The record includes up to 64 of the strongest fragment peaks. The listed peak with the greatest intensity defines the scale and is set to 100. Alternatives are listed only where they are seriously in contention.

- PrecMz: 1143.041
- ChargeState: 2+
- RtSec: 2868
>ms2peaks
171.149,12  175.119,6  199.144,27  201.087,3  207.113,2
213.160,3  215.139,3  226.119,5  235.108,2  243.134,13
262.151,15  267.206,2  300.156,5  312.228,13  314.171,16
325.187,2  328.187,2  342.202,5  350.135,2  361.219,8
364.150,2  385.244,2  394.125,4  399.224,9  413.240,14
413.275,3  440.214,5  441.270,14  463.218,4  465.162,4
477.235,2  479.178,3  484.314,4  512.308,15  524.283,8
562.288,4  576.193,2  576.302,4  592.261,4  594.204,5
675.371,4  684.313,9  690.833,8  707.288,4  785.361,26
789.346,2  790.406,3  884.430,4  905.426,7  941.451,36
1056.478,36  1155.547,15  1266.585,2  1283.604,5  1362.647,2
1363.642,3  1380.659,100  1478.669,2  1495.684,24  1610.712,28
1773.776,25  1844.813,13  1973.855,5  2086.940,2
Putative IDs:
1. VVIEAYDDPQVDGVTC(+57.02)YVSR, probability 99%
Calculated monoisotopic mass: 2284.0682 Da
Share of listed intensity explained: 91%
Protein: CREA signal peptide protein (H16_B1237, Q0K1U7)
Residues: 43-62
Protein's organism: Cupriavidus necator
Fragment matches:
ion	m/z
a2	171.149
y1	175.119
b2	199.144
internal EA	201.087
internal AY-CO	207.113
internal VI	213.160
internal IE-CO	215.139
internal PQ	226.119
internal AY	235.108
internal IE	243.134
y2	262.151
b3	312.228
internal IEA	314.171
internal PQV	325.187
internal VIE	342.202
internal AYD	350.135
y3	361.219
internal EAY	364.150
internal YDD	394.125
internal VIEA	413.240
a4	413.275
internal DPQV	440.214
b4	441.270
internal AYDD	465.162
internal IEAY	477.235
internal EAYD	479.178
a5	484.314
b5	512.308
y4	524.283
b6	675.371
y5	684.313
y12++	690.833
y6	785.361
y7	884.430
b8	905.426
y8	941.451
y9	1056.478
y10	1155.547
y11-NH3	1266.585
y11	1283.604
y12-H2O	1362.647
y12-NH3	1363.642
y12	1380.659
y13-NH3	1478.669
y13	1495.684
y14	1610.712
y15	1773.776
y16	1844.813
y17	1973.855
y18	2086.940

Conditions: Origin (species): Cupriavidus necator H16. The protein sample was treated with trypsin for digestion. MS instrument: Q Exactive HF | fragmentation: HCD.